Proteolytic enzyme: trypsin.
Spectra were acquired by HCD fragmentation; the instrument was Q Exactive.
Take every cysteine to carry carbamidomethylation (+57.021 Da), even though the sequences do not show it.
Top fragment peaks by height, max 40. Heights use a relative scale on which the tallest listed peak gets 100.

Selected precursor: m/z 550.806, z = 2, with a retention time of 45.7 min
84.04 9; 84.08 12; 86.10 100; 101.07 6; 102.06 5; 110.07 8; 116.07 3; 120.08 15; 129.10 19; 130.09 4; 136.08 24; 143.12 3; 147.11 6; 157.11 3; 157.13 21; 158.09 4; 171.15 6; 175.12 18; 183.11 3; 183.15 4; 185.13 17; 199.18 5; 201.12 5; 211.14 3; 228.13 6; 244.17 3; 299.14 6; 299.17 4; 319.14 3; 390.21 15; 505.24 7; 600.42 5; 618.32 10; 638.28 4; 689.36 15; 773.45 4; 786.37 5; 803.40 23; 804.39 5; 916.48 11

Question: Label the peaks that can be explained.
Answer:
| m/z | ion |
|---|---|
| 84.04 | immonium Q-17 |
| 86.10 | immonium L/I |
| 101.07 | immonium Q |
| 157.11 | y1-18 |
| 157.13 | a2 |
| 158.09 | y1-17 |
| 175.12 | y1 |
| 185.13 | b2 |
| 228.13 | internal-IN |
| 299.17 | internal-INA |
| 390.21 | y3 |
| 505.24 | y4 |
| 618.32 | y5 |
| 689.36 | y6 |
| 786.37 | y7-17 |
| 803.40 | y7 |
| 916.48 | y8 |

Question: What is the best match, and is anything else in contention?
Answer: ALINALDSQR
Assignment confidence: confident, 99%

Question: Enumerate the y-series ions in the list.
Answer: y1, y3, y4, y5, y6, y7 and y8.

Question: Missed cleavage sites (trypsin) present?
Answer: Zero.

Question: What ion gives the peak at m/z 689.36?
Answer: Ion: y6. m/z: 689.36. Corresponds to the last 6 residues (ALDSQR), charge 1+.

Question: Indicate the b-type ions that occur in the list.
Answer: b2.